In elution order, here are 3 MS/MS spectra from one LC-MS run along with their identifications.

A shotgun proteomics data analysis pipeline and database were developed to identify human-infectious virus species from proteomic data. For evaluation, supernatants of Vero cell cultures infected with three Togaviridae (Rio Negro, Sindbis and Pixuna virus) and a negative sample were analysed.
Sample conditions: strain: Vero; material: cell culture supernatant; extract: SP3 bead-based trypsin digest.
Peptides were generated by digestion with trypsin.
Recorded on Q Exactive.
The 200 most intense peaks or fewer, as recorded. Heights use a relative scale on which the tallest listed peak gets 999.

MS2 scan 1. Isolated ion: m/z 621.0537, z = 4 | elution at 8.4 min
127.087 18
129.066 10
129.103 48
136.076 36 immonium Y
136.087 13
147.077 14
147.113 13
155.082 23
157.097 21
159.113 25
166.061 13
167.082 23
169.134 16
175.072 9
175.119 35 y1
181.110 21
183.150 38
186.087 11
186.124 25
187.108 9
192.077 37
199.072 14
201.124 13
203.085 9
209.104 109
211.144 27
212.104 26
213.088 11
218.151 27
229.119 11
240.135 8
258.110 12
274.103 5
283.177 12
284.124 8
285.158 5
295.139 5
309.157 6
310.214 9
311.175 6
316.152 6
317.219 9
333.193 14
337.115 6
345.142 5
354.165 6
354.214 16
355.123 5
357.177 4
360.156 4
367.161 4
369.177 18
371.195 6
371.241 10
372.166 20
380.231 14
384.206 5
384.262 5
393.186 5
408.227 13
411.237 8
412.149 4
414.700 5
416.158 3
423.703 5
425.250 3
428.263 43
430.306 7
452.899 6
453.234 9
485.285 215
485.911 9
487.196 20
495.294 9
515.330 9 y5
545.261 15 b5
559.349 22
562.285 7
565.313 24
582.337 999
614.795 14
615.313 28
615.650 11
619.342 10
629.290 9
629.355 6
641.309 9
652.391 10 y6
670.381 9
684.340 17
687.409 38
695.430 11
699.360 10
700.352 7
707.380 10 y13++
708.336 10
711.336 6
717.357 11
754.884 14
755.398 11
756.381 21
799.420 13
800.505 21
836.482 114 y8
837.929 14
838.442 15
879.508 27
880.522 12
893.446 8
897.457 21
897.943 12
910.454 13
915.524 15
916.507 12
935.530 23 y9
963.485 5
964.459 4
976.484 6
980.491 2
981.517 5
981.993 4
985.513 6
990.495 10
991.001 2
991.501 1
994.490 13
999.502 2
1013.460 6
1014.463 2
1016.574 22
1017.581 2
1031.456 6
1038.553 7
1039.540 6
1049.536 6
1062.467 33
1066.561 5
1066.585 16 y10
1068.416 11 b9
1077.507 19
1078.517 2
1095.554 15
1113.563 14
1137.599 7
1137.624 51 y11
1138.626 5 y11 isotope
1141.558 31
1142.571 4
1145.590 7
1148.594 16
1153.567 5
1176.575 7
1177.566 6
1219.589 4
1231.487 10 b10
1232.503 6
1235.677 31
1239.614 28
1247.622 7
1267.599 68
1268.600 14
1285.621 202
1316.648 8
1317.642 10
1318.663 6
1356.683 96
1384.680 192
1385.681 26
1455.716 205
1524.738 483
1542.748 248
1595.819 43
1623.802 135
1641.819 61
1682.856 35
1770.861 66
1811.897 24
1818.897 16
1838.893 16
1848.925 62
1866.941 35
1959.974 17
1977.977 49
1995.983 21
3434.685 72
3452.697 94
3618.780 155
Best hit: KSVDDYQECYLAMVPSHAVVAR (0.90)
Mass error: +1.2 ppm
Backbone bonds with an ion: 10 of 21
From protein: Serotransferrin (TF, Q29443)
Apparently also in the isolation window: GKFPDATETDLQELVAK (3+, m/z 621.33): 147.11 = y1 | 186.12 = b2 | 218.15 = y2 | 317.22 = y3 | 333.19 = b3 | 430.31 = y4 | 559.35 = y5 | 687.41 = y6 | 717.36 = b7

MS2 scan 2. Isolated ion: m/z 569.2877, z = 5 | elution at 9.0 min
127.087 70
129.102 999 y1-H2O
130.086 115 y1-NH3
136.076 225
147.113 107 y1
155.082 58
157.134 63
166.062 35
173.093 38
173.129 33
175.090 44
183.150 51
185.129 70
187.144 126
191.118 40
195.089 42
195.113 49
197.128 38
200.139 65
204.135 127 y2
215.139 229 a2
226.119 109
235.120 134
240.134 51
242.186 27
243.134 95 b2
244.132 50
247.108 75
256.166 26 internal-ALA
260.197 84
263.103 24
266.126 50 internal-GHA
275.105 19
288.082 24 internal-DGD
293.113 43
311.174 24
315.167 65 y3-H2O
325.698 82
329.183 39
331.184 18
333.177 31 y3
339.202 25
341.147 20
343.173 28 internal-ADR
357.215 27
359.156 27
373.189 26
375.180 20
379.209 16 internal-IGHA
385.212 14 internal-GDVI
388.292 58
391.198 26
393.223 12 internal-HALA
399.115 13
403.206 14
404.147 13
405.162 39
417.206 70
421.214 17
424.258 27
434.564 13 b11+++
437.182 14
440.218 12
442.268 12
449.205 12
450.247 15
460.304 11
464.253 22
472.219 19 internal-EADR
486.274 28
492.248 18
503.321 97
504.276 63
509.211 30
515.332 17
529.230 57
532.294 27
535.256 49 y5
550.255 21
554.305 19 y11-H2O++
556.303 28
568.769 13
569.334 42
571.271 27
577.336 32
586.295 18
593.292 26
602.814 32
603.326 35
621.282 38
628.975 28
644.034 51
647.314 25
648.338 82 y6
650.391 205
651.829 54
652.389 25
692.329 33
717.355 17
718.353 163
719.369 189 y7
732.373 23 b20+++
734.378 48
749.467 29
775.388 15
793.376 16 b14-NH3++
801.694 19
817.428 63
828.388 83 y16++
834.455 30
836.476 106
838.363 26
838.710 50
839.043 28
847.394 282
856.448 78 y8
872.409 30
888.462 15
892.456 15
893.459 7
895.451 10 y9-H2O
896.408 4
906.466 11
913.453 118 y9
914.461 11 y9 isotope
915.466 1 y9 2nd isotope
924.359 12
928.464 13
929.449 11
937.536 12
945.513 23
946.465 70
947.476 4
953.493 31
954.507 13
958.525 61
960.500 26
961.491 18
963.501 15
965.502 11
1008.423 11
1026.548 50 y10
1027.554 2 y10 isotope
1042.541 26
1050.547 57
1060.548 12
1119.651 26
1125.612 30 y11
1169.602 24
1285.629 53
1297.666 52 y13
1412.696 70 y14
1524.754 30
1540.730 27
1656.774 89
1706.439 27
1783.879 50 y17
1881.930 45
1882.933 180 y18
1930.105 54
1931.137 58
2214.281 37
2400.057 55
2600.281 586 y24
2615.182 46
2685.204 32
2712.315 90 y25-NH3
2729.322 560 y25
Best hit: LEADRLFDVKNEDGDVIGHALAMEGK (0.99)
Mass error: +1.9 ppm
Backbone bonds with an ion: 18 of 25

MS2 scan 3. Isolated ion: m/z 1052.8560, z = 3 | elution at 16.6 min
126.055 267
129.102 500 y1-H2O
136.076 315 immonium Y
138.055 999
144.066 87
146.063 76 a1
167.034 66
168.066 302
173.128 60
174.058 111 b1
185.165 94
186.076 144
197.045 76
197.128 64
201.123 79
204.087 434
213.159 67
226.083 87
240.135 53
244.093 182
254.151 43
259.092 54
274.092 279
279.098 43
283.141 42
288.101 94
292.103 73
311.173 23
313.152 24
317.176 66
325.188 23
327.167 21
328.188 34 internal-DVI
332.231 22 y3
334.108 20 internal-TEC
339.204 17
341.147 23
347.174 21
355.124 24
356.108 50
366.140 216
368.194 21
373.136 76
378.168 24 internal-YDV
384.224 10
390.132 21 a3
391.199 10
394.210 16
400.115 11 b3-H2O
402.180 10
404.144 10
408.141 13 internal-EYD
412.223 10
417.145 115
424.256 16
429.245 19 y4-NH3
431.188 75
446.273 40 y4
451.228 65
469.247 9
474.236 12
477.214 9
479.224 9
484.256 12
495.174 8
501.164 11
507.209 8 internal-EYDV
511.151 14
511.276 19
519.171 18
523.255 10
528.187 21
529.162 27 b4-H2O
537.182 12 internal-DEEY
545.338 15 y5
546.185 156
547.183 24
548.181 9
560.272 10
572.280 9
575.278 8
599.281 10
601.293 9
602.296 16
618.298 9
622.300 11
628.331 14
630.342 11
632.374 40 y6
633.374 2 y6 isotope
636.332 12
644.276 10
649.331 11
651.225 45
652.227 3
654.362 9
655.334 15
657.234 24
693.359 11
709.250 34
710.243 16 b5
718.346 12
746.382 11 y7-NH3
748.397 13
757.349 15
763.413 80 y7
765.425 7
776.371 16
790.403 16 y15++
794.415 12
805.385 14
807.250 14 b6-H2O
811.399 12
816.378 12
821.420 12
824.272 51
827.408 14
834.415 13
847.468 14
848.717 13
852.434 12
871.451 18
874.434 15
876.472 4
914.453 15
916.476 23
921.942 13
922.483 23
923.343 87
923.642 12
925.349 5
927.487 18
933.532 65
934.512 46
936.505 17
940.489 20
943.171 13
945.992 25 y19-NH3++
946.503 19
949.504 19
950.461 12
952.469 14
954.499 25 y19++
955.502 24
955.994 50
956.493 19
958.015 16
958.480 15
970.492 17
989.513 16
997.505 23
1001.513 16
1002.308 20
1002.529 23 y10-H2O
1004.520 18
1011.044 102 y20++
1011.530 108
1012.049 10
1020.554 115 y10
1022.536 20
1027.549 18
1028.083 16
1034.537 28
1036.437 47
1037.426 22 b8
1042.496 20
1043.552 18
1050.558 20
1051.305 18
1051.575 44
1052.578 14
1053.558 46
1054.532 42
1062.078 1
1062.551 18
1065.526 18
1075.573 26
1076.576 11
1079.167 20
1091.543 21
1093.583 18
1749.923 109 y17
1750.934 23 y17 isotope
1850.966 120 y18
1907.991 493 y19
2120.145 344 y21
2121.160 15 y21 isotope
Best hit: (ac)-MDEEYDVIVLGTGLTECILSGIMSVNGKK (0.90)
Mass error: +0.7 ppm
Backbone bonds with an ion: 14 of 28
From protein: Rab GDP dissociation inhibitor (GDI1, A0A0D9RYQ9)